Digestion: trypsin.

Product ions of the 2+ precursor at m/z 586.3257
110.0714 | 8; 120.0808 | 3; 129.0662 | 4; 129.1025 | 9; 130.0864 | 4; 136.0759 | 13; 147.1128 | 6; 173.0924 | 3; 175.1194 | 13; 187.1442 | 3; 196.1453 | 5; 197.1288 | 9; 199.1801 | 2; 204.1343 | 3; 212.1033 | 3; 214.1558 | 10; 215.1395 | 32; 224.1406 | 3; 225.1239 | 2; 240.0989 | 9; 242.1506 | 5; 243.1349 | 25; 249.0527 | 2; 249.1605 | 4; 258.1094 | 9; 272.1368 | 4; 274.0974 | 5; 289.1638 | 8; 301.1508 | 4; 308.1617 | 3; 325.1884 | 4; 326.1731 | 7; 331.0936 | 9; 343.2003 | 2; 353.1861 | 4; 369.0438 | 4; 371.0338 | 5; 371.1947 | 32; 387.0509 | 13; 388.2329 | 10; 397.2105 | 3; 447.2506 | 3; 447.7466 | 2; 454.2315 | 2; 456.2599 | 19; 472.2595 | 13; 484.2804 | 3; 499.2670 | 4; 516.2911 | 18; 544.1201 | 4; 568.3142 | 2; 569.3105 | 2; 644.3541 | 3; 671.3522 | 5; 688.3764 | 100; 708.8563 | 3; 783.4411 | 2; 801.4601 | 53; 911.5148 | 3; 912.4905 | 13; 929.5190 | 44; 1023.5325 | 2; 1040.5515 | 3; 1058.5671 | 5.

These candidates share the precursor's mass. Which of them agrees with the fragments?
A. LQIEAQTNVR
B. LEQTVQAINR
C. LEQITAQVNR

Pick C, LEQITAQVNR. Matched b and y ions by option: 6 for A, 7 for B and 11 for C.

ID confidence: almost certain, 99%
Matched peaks:
y1+	175.1194
y2+	289.1638
y3+	388.2329
y4+	516.2911
y6+	688.3764
y7+	801.4601
y8+	929.5190
y9+	1058.5671
b2+	243.1349
b3+	371.1947
b4+	484.2804
y2-NH3+	272.1368
y4-NH3+	499.2670
y6-NH3+	671.3522
y8-H2O+	911.5148
y8-NH3+	912.4905
y8-H2O++	456.2599
y9-H2O+	1040.5515
b2-H2O+	225.1239
b3-H2O+	353.1861
a2+	215.1395
a3+	343.2003
int(TA)	173.0924
int(QI-CO)	214.1558
int(EQ-H2O)	240.0989
int(QI)	242.1506
int(EQ)	258.1094
int(TAQ)	301.1508